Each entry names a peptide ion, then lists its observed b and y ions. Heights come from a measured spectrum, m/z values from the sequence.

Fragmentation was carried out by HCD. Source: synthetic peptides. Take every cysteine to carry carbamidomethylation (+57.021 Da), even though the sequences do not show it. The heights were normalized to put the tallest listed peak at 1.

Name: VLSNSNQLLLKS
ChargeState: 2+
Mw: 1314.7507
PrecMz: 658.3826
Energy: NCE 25
mz: [1103.605, 213.160, 234.145, 347.229, 1016.573, 552.306, 902.531, 608.848, 460.313, 1082.620, 969.536, 815.499, 300.192, 573.397, 1216.690, 856.452, 701.456, 414.235, 743.368, 605.861, 501.267, 508.790, 615.310, 451.769, 106.050]
ab: [1.000, 0.453, 0.328, 0.187, 0.177, 0.154, 0.144, 0.137, 0.132, 0.108, 0.103, 0.088, 0.087, 0.062, 0.050, 0.049, 0.035, 0.025, 0.024, 0.021, 0.018, 0.017, 0.011, 0.004, 0.003]
annotation: ["y10+", "b2+", "y2+", "y3+", "y9+", "y10++", "y8+", "y11++", "y4+", "b10+", "b9+", "y7+", "b3+", "y5+", "y11+", "b8+", "y6+", "b4+", "b7+", "b11++", "b5+", "y9++", "b6+", "y8++", "y1+"]

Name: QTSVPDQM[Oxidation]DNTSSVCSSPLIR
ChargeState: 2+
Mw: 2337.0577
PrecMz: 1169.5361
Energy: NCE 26
mz: [961.933, 1922.858, 832.435, 498.340, 1105.567, 416.214, 175.119, 1011.467, 230.114, 1018.535, 672.404, 1320.658, 1435.685, 585.372, 931.503, 317.146, 1206.615, 1054.983, 1582.720, 1710.779, 855.893, 288.203, 1825.806, 628.294, 1233.505, 1407.569, 903.388, 1132.458]
ab: [1.000, 0.214, 0.162, 0.124, 0.092, 0.083, 0.073, 0.073, 0.062, 0.057, 0.056, 0.051, 0.049, 0.046, 0.045, 0.043, 0.042, 0.038, 0.035, 0.025, 0.024, 0.017, 0.013, 0.013, 0.010, 0.009, 0.007, 0.006]
annotation: ["y17++", "y17+", "y7+", "y4+", "y10+", "b4+", "y1+", "y18++", "b2+", "y9+", "y6+", "y12+", "y13+", "y5+", "y8+", "b3+", "y11+", "y19++", "y14+", "y15+", "y15++", "y2+", "y16+", "b6+", "b11+", "b13+", "b8+", "b10+"]

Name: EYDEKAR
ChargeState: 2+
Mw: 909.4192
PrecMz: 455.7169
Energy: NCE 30
mz: [618.321, 503.294, 374.251, 246.156, 175.119, 391.196, 252.150]
ab: [1.000, 0.357, 0.350, 0.301, 0.291, 0.168, 0.104]
annotation: ["y5+", "y4+", "y3+", "y2+", "y1+", "y6++", "y4++"]

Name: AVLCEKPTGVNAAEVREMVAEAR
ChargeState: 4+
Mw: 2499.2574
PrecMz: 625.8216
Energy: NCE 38
mz: [900.457, 246.156, 171.113, 723.362, 530.782, 630.822, 666.340, 175.119, 801.407, 851.931, 595.303, 964.505, 739.697, 1029.026, 446.236, 777.391, 643.339, 805.387, 600.640, 545.304, 676.345, 772.896, 284.197, 956.487, 375.199, 481.248, 573.270, 273.156, 444.228, 701.365]
ab: [1.000, 0.408, 0.306, 0.295, 0.215, 0.180, 0.169, 0.139, 0.135, 0.123, 0.086, 0.068, 0.068, 0.063, 0.058, 0.055, 0.054, 0.049, 0.037, 0.036, 0.036, 0.035, 0.028, 0.027, 0.021, 0.016, 0.012, 0.011, 0.010, 0.007]
annotation: ["y17++", "y2+", "b2+", "y13++", "y9++", "y11++", "y12++", "y1+", "y15++", "y16++", "y10++", "y18++", "y20+++", "y19++", "y4+", "y21+++", "y18+++", "y7+", "y17+++", "y5+", "y6+", "y14++", "b3+", "b9+", "y3+", "y8++", "b5+", "y5++", "b4+", "b6+"]

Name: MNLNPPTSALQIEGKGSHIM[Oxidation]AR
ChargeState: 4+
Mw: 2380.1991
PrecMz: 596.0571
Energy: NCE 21
mz: [637.004, 675.018, 246.091, 473.218, 359.175, 712.713, 604.653, 955.002, 551.277, 906.475, 750.727, 607.819, 671.848, 175.119, 570.270, 486.756]
ab: [1.000, 0.212, 0.175, 0.119, 0.088, 0.072, 0.070, 0.039, 0.034, 0.029, 0.025, 0.022, 0.021, 0.011, 0.010, 0.009]
annotation: ["y18+++", "y19+++", "b2+", "b4+", "b3+", "y20+++", "y17+++", "y18++", "y10++", "y17++", "y21+++", "y11++", "y12++", "y1+", "b5+", "y9++"]

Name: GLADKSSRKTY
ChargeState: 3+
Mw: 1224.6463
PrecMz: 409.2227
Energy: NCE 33
mz: [528.278, 741.389, 435.246, 492.759, 171.113, 654.357, 182.081, 411.224, 283.129, 869.484, 371.198, 567.325, 984.511, 472.270, 242.150, 584.820, 522.793, 408.222, 327.682]
ab: [1.000, 0.833, 0.646, 0.423, 0.264, 0.211, 0.208, 0.156, 0.124, 0.122, 0.051, 0.030, 0.029, 0.024, 0.020, 0.014, 0.012, 0.007, 0.005]
annotation: ["y9++", "y6+", "y7++", "y8++", "b2+", "y5+", "y1+", "y3+", "y2+", "y7+", "y6++", "y4+", "y8+", "b9++", "b3+", "y10++", "b10++", "b8++", "y5++"]

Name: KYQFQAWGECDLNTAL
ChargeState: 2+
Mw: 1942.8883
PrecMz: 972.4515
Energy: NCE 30
mz: [952.468, 766.388, 695.351, 871.386, 1138.532, 567.293, 420.224, 1413.589, 707.298, 1009.489, 203.139, 132.102, 1298.562, 292.166, 1526.673, 304.187, 763.840, 418.230]
ab: [1.000, 0.782, 0.458, 0.405, 0.371, 0.338, 0.309, 0.260, 0.164, 0.156, 0.138, 0.132, 0.125, 0.121, 0.116, 0.114, 0.101, 0.085]
annotation: ["b7+", "b6+", "b5+", "b14++", "b9+", "b4+", "b3+", "b11+", "b11++", "b8+", "y2+", "y1+", "b10+", "b2+", "b12+", "y3+", "b12++", "y4+"]

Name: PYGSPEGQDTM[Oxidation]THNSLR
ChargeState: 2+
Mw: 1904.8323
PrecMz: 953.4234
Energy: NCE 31
mz: [751.339, 823.365, 405.177, 1501.670, 904.897, 1275.575, 318.145, 794.855, 489.278, 261.123, 375.235, 931.379, 975.468, 175.119, 626.337, 631.272, 638.291]
ab: [1.000, 0.891, 0.615, 0.580, 0.533, 0.361, 0.359, 0.342, 0.340, 0.197, 0.165, 0.159, 0.158, 0.153, 0.153, 0.125, 0.120]
annotation: ["y13++", "y15++", "b4+", "y13+", "y16++", "y11+", "b3+", "y14++", "y4+", "b2+", "y3+", "b9+", "y8+", "y1+", "y5+", "b6+", "y11++"]

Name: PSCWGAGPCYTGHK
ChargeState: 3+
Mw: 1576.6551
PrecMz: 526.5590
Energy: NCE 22
mz: [431.697, 460.208, 605.304, 716.282, 740.808, 697.292, 524.237, 659.261, 617.277, 442.241, 185.092, 588.224, 862.388, 765.335, 345.123, 495.727, 531.202, 147.113, 919.409, 341.193, 303.156, 284.172]
ab: [1.000, 0.969, 0.336, 0.332, 0.327, 0.310, 0.298, 0.276, 0.242, 0.218, 0.212, 0.164, 0.152, 0.146, 0.146, 0.132, 0.130, 0.128, 0.106, 0.106, 0.061, 0.057]
annotation: ["y7++", "y8++", "y5+", "b7+", "y13++", "y12++", "y10++", "b6+", "y11++", "y4+", "b2+", "b5+", "y7+", "y6+", "b3+", "y9++", "b4+", "y1+", "y8+", "y3+", "y5++", "y2+"]

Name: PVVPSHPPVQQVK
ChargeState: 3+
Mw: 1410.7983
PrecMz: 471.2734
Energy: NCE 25
mz: [608.346, 398.240, 558.812, 197.128, 795.472, 657.880, 617.341, 296.197, 309.174, 698.420, 466.769, 147.113, 583.819, 480.282, 510.285, 519.790, 349.713, 357.700, 246.181, 502.298, 633.354, 455.761, 1019.563, 406.227]
ab: [1.000, 0.847, 0.792, 0.471, 0.271, 0.232, 0.188, 0.166, 0.143, 0.123, 0.088, 0.057, 0.045, 0.038, 0.029, 0.027, 0.023, 0.021, 0.015, 0.012, 0.011, 0.010, 0.008, 0.007]
annotation: ["y11++", "y7++", "y10++", "b2+", "y7+", "y12++", "b6+", "b3+", "b6++", "y6+", "y8++", "y1+", "b11++", "b5+", "y9++", "b10++", "y6++", "b7++", "y2+", "y4+", "b12++", "b9++", "y9+", "b8++"]

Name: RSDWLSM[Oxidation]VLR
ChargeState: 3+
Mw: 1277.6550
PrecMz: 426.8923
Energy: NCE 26
mz: [545.247, 621.339, 359.167, 658.331, 387.271, 534.307, 311.173, 288.203, 175.119, 273.127, 745.363, 373.185, 734.423, 267.657, 892.398, 367.715]
ab: [1.000, 0.740, 0.386, 0.337, 0.319, 0.258, 0.131, 0.128, 0.094, 0.086, 0.042, 0.040, 0.034, 0.012, 0.012, 0.007]
annotation: ["b4+", "y5+", "b3+", "b5+", "y3+", "y4+", "y5++", "y2+", "y1+", "b4++", "b6+", "b6++", "y6+", "y4++", "b7+", "y6++"]

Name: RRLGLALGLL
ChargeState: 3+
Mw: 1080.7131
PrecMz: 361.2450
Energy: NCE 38
mz: [132.102, 334.222, 419.275, 390.764, 667.436, 298.703, 837.542, 596.399]
ab: [1.000, 0.558, 0.466, 0.276, 0.252, 0.197, 0.191, 0.117]
annotation: ["y1+", "b6++", "b8++", "b7++", "b6+", "b5++", "b8+", "b5+"]

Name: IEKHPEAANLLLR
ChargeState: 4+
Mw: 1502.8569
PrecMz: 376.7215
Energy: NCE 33
mz: [288.203, 175.119, 401.287, 495.754, 403.214, 438.732, 243.134, 990.500, 876.457, 367.695, 508.288, 514.371, 734.383, 805.420, 201.147, 371.229, 144.605, 552.296]
ab: [1.000, 0.412, 0.393, 0.118, 0.098, 0.086, 0.073, 0.072, 0.054, 0.035, 0.034, 0.026, 0.025, 0.022, 0.011, 0.008, 0.008, 0.006]
annotation: ["y2+", "y1+", "y3+", "b9++", "b7++", "b8++", "b2+", "b9+", "b8+", "b6++", "b4+", "y4+", "b6+", "b7+", "y3++", "b3+", "y2++", "b10++"]

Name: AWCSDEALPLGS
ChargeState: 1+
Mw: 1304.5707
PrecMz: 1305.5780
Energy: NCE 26
mz: [933.377, 820.293, 373.208, 486.292, 749.256, 620.213, 1030.430, 1200.535, 1143.514, 418.154, 258.124]
ab: [1.000, 0.794, 0.494, 0.286, 0.276, 0.126, 0.112, 0.108, 0.101, 0.100, 0.068]
annotation: ["b8+", "b7+", "y4+", "y5+", "b6+", "b5+", "b9+", "b11+", "b10+", "b3+", "b2+"]